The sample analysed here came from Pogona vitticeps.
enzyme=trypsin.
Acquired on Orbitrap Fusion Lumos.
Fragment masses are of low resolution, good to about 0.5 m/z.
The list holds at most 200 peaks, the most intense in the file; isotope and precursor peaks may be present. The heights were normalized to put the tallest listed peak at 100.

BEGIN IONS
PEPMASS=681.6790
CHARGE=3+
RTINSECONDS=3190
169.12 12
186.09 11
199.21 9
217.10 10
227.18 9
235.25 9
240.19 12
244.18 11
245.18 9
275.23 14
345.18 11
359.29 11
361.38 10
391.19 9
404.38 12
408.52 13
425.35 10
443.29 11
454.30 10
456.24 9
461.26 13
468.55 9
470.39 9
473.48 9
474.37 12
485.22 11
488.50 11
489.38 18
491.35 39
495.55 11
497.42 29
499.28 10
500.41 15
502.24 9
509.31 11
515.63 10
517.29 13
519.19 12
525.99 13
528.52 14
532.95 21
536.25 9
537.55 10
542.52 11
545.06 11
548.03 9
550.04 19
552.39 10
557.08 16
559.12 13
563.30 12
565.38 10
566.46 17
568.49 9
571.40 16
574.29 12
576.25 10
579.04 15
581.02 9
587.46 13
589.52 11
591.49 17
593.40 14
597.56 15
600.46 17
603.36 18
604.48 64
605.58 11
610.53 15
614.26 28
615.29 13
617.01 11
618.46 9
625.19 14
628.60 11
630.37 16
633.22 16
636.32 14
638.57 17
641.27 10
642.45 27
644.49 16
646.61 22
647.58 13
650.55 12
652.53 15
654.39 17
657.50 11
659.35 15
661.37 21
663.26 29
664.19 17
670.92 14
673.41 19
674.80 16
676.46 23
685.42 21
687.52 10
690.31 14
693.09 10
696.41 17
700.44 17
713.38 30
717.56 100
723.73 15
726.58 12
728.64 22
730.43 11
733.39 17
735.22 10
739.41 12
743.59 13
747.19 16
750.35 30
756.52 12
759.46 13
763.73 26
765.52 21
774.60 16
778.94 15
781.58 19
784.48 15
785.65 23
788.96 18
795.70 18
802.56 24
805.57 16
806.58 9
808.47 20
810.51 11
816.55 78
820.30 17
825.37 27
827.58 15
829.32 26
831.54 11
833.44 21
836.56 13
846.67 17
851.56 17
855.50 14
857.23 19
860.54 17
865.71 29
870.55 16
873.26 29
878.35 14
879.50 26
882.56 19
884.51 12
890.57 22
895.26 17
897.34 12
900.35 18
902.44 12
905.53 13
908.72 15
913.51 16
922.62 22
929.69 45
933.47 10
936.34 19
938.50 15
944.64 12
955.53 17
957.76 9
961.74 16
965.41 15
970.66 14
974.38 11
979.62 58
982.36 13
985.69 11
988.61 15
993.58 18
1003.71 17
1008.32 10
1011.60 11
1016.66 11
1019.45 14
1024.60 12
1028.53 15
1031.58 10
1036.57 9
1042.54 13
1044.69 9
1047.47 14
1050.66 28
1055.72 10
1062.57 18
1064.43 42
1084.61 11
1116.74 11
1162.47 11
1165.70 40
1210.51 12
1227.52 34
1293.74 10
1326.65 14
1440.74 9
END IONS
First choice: GQKC[Carbamidomethyl]EFQDAYVLISEKK
ID confidence: near certain, 99%
Mods: carbamidomethylation on C4
Elemental formula: C90H143N23O29S
Theoretical neutral mass: 2042.0143 Da
Backbone bonds with an ion: 13 of 16
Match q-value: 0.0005
From protein: 60 kDa heat shock protein, mitochondrial (HSPD1, A0ABM5EQQ7)
Protein positions: 234-250
Organism: Pogona vitticeps
Measured neutral mass: 2042.015 Da
Fragment annotation:
  275.23 y2
  404.38 y3
  491.35 y4
  604.48 y5
  717.56 y6
  816.55 y7
  979.62 y8
  1050.66 y9
  525.99 y9++
  1165.70 y10
  1293.74 y11
  1440.74 y12
  785.65 y13++
  929.69 y15++
  186.09 b2
  603.36 b5
  750.35 b6
  878.35 b7
  497.42 b8++
  1064.43 b9
  532.95 b9++
  1227.52 b10
  1326.65 b11
  169.12 b2-NH3
  456.24 b4-H2O
  993.58 y16++ or b8
  605.58 y5 M+1